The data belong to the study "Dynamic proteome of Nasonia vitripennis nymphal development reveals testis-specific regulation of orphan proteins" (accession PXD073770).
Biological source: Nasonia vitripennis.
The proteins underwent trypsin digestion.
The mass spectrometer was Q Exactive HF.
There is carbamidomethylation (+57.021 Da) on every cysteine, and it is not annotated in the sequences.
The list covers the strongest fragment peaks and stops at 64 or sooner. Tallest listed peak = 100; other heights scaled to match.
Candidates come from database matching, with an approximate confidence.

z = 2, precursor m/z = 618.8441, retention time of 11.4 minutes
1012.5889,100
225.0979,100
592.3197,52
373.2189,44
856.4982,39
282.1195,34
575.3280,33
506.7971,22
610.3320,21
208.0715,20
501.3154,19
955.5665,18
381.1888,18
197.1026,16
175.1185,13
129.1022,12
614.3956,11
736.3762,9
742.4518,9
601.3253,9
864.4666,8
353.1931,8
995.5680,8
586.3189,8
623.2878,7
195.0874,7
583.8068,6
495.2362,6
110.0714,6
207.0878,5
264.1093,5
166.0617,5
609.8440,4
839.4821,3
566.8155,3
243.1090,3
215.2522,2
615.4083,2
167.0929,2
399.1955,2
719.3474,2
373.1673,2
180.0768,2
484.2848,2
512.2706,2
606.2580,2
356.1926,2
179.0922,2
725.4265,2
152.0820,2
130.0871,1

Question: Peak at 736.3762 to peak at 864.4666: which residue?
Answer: Subtraction gives 128.0904, which matches the residue mass of lysine (K) (128.0950).

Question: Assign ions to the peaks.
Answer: y1 175.12, y3 373.22, y4 501.32, y5 614.40, y6 742.45, y7 856.50, y8 955.57, y9 1012.59, y9²⁺ 506.80, y10²⁺ 575.33, b2 225.10, b3 282.12, b4 381.19, b6 623.29, b7 736.38, b8 864.47, y3-NH3 356.19, y4-NH3 484.28, y6-NH3 725.43, y9-NH3 995.57, y10-NH3²⁺ 566.82, b2-H2O 207.09, b3-H2O 264.11, b6-NH3 606.26, b7-NH3 719.35, a2 197.10, a4 353.19, precursor-H2O²⁺ 609.84, precursor-NH3²⁺ 610.33, HG-CO internal 167.09, HG internal 195.09, NQ internal 243.11, GVNQ internal 399.20, H immonium 110.07

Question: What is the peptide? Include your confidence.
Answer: SHGVNQLKPTR, probability 99%

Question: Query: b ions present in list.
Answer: b2, b3, b4, b6, b7 and b8.